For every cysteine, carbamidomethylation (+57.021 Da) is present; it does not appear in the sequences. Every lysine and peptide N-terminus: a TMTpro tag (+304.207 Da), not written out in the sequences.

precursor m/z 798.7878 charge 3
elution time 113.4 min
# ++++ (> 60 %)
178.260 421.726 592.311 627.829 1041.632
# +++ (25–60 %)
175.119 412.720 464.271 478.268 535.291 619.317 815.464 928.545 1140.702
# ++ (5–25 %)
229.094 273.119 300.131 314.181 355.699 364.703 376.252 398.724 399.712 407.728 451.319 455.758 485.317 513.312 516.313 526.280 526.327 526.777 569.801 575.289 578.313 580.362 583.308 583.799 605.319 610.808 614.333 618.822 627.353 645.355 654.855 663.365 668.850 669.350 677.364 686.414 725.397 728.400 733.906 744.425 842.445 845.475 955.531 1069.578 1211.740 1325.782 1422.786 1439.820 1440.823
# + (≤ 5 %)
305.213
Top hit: AHGGTNINNAVLLAVELLDR (99%)
Modifications: only the fixed ones
Calculated monoisotopic mass: 2393.3351 Da
Matched intensity: 81%
Bond coverage: 16 of 19
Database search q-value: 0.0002
Protein: Inter alpha-trypsin inhibitor, heavy chain 4 (Itih4, A6X935)
Protein positions: 346-365
Species: Mus musculus
Measured neutral mass: 2393.342 Da
Order not fixed by the main ion series: L17-D19
Marked peaks: {"175.12": "y1", "516.31": "y4", "645.36": "y5", "744.43": "y6", "815.46": "y7", "928.55": "y8", "1041.63": "y9", "1140.70": "y10", "1211.74": "y11", "1325.78": "y12", "1439.82": "y13", "376.25": "b1", "513.31": "b2", "627.35": "b4", "314.18": "b4(2+)", "728.40": "b5", "364.70": "b5(2+)", "842.45": "b6", "421.73": "b6(2+)", "955.53": "b7", "478.27": "b7(2+)", "1069.58": "b8", "535.29": "b8(2+)", "592.31": "b9(2+)", "627.83": "b10(2+)", "677.36": "b11(2+)", "733.91": "b12(2+)", "273.12": "y2-17", "1422.79": "y13-17", "355.70": "b5-18(2+)", "412.72": "b6-18(2+)", "526.28": "b8-18(2+)", "526.78": "b8-17(2+)", "583.31": "b9-18(2+)", "583.80": "b9-17(2+)", "618.82": "b10-18(2+)", "619.32": "b10-17(2+)", "668.85": "b11-17(2+)", "725.40": "b12-17(2+)", "485.32": "a2", "229.09": "int(NN)", "300.13": "int(NNA)", "305.21": "tag ion", "669.35": "b11-17(2+) 13C", "1440.82": "y13 13C"}

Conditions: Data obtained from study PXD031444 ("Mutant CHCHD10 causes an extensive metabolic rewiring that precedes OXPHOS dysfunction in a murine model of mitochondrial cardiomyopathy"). The specimen is from Mus musculus. The sample: material: heart. Proteolysis was carried out with trypsin. Peptides were fragmented with HCD and the spectra were recorded on Orbitrap Fusion Lumos.